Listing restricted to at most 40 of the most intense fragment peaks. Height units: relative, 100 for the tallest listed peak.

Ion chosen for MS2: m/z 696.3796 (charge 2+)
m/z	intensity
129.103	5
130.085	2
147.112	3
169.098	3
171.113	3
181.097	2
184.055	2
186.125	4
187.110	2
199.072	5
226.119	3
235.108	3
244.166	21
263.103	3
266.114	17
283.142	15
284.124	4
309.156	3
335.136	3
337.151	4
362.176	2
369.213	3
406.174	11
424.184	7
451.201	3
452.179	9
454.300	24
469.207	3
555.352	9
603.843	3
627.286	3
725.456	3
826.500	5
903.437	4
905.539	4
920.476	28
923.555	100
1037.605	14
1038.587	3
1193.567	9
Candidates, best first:
* EGPANPTAVTPLPK, 99%
Molecular formula: C62H102N16O20; Calculated monoisotopic mass: 1390.7456 Da; Intensity explained: 73%; Backbone bonds with an ion: 9 of 13; Source protein: Programmed cell death protein 4 (LOC113492296, A0A7E5VB81); Position in protein: 51-64; Species: Trichoplusia ni; Neutral mass: 1390.745 Da; Stretches of unproven order: E1-P3, A8-V9, P11-L12
Explained peaks: 129.103 = y1-H2O, 130.085 = y1-NH3, 147.112 = y1, 169.098 = int. PA, 171.113 = int. AV, 226.119 = int. GPA, 244.166 = y2, 266.114 = b3-H2O, 283.142 = int. PAN, 284.124 = b3, 337.151 = b4-H2O, 369.213 = int. PTAV, 451.201 = b5-H2O, 452.179 = b5-NH3, 454.300 = y4, 469.207 = b5, 555.352 = y5, 725.456 = y7, 826.500 = y8, 905.539 = y9-H2O, 923.555 = y9, 1037.605 = y10

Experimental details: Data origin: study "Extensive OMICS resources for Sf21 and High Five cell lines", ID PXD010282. Species listed for the study: Spodoptera frugiperda and Trichoplusia ni. The sample: strain: High Five; material: cells; extract: tryptic peptides, high pH reversed-phase prefractionated; method: MaxQuant Andromeda peak list, HCD FTMS. Cleavage enzyme: trypsin. Fragment m/z values are singly charged equivalents where a charge could be assigned, and as recorded otherwise.